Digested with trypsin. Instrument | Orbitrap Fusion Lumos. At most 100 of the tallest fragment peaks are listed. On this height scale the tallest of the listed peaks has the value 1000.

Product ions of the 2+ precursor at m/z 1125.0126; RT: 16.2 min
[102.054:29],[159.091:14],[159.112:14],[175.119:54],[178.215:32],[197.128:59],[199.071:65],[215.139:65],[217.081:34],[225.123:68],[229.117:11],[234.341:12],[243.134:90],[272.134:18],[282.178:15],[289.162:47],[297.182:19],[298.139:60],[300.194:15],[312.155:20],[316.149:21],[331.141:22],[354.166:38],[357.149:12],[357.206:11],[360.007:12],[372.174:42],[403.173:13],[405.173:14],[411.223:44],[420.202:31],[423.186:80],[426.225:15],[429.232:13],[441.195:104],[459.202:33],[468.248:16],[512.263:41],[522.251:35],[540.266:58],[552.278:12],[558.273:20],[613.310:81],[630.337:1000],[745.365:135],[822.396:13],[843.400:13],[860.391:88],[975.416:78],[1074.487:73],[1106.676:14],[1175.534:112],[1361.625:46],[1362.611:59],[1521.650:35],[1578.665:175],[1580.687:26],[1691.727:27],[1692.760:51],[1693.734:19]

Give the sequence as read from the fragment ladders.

Taking the precursor at m/z 1125.0126 with its charge of 2+, we get a neutral mass of 2248.011 Da.

y series, read from the C-terminus, starting from water plus a proton (19.018):
y1 175.119: +156.101 = R
y2 289.162: +114.043 = N
y3 420.202: +131.040 = M
y5 630.337: +210.135 = a mass that would fit L/I + P
y6 745.365: +115.028 = D
y7 860.391: +115.026 = D
y8 975.416: +115.025 = D
y? 1361.625: +386.209 = an open gap
y? 1521.650: +160.025 = C(+57.02)
y? 1578.665: +57.015 = G
Last y -> MH+ (whole peptide): 670.35 = an open gap

b series | from N-terminus | start H+ (1.007):
b2 243.134: +242.127 = a mass that would fit E + L/I, or K + N
b3 372.174: +129.040 = E
b4 459.202: +87.028 = S
b5 558.273: +99.071 = V
b? 1074.487: +516.214 = an open gap
b? 1175.534: +101.047 = T

b 558.273 plus y 1578.665 differs from the neutral mass plus two protons by 113.09 = L/I
b 1074.487 plus y 1361.625 differs from the neutral mass plus two protons by 186.09 = W
b 1175.534 plus y 975.416 differs from the neutral mass plus two protons by 99.08 = V

Putting the steps together: (242.127 Da)ESVLGC(+57.02)WTVDDD(210.135 Da)MNR. This is not a full sequence. Mass does not tell L from I, so L stands for either.

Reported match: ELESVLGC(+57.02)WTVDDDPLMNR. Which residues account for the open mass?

EL weighs 242.127, for the gap of 242.127.
PL weighs 210.137, for the gap of 210.135.
The peptide's calculated mass is 2248.014 Da.

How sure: near certain
Assignments: {"102.054": "a1", "159.091": "imm. W", "175.119": "y1", "199.071": "int ES-H2O", "215.139": "a2", "217.081": "int ES", "225.123": "b2-H2O", "243.134": "b2", "272.134": "y2-NH3", "282.178": "int SVL-H2O", "289.162": "y2", "298.139": "int ESV-H2O", "300.194": "int SVL", "316.149": "int ESV", "331.141": "int LGC(+57.02)", "354.166": "b3-H2O", "372.174": "b3", "403.173": "y3-NH3", "420.202": "y3", "429.232": "int LESV", "441.195": "b4-H2O", "459.202": "b4", "540.266": "b5-H2O", "558.273": "b5", "613.310": "y5-NH3", "630.337": "y5", "745.365": "y6", "860.391": "y7", "975.416": "y8", "1074.487": "b9", "1175.534": "b10", "1361.625": "y11", "1521.650": "y12", "1578.665": "y13", "1691.727": "y14"}